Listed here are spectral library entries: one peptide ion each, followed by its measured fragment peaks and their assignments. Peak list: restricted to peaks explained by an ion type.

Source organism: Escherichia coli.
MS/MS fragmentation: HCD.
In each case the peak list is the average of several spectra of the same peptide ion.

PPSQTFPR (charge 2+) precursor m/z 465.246
832.432=1000 <y7>,735.379=759 <y6>,416.719=315 <y7 2+>,648.347=245 <y5>,520.288=240 <y4>,
175.119=232 <y1>,255.145=165 <y2-NH3>,272.172=126 <y2>,157.097=120 <PS-CO internal>,120.081=105 <F immonium>,
185.092=104 <PS internal>,419.241=93 <y3>,631.322=68 <y5-NH3>,814.422=57 <y7-H2O>,717.368=56 <y6-H2O>,
630.332=54 <y5-H2O>,295.141=54 <PSQ-H2O internal>,195.113=53 <b2>,313.151=46 <PSQ internal>,158.092=45 <y1-NH3>,
407.715=44 <y7-H2O 2+>,815.412=43 <y7-NH3>,167.118=42 <a2>,408.208=39 <y7-NH3 2+>,315.671=35 <y5-H2O 2+>,
216.098=32 <SQ internal>,414.198=30 <PSQT internal>,402.212=27 <y3-NH3>,410.201=25 <b4>,658.321=25 <b6>,
282.145=23 <b3>,511.251=21 <b5>,217.135=21 <FP-CO internal>,456.241=20 <p-H2O 2+>,245.129=17 <FP internal>,
502.279=17 <y4-H2O>,640.309=16 <b6-H2O>,299.135=16 <SQT-H2O internal>,167.082=16 <PS-H2O internal>,317.148=15 <SQT internal>
Posterior probability: 99%

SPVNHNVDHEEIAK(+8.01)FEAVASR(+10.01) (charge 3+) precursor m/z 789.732
110.071=1000 <H immonium>,120.081=353 <F immonium>,996.559=268 <y9>,925.522=231 <y8>,513.301=231 <y5>,
157.097=224 <a2>,185.127=208 <y1>,102.055=203 <E immonium>,642.344=182 <y6>,185.092=175 <b2>,
629.775=175 <b11 2+>,325.187=137 <y3-H2O>,1109.643=113 <y10>,300.155=105 <EAV internal>,266.149=93 <b3-H2O>,
1238.686=91 <y11>,863.399=87 <b8>,500.732=85 <b9 2+>
Posterior probability: 99%

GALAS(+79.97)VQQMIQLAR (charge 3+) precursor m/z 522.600
987.539=1000 <y8>,487.298=597 <y4>,859.481=570 <y7>,600.381=491 <y5>,246.156=469 <y2>,
731.424=436 <y6>,359.239=426 <y3>,175.119=379 <y1>,313.186=365 <b4>,1086.606=331 <y9>,
481.276=265 <b6-H3PO4>,970.518=223 <y8-NH3>,382.208=209 <b5-H3PO4>,285.192=145 <a4>,842.455=113 <y7-NH3>
Posterior probability: 99%